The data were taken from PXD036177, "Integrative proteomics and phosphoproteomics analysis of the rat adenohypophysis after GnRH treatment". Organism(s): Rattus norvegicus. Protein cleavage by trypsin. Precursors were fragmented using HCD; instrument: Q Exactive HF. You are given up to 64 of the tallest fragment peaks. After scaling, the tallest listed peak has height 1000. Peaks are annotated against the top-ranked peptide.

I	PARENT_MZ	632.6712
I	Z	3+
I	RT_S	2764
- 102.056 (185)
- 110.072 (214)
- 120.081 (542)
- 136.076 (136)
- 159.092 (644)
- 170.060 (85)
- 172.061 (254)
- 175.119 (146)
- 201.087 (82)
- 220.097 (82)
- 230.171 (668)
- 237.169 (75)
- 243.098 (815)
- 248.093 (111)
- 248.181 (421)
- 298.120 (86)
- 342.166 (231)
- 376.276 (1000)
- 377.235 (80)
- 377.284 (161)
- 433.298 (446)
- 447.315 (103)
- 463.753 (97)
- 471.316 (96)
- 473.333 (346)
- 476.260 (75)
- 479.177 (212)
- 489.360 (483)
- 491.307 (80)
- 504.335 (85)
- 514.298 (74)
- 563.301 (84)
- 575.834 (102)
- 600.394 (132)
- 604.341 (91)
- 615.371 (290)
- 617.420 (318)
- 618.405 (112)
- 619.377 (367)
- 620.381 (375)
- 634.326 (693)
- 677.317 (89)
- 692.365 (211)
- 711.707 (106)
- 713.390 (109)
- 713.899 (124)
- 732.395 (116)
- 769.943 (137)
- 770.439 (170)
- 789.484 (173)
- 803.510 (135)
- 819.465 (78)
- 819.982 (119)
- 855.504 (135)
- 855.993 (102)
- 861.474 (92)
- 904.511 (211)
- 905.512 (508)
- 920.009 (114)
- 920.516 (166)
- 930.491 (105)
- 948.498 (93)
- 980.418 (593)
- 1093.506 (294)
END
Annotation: 376.276 = y1 +K[+229.1629], 489.360 = y2 +I, 617.420 = y3 +Q, 803.510 = y4 +W, 677.317 = b4, 980.418 = b7 +TSD, 1093.506 = b8 +L, 600.394 = y3-NH3, 948.498 = precursor^2, 159.092 = W immonium, 230.171 = whole tag
Peptide: [+229.1629]-DMSNTSDLWQIK[+229.1629] (prob. 0.99)
Modifications: a TMT 6/10/11-plex tag on the N-terminus and a TMT 6/10/11-plex tag on K12
Error: +2.8 ppm
Explained intensity: 30%
Protein's organism: Rattus norvegicus
Neutral mass: 1894.992 Da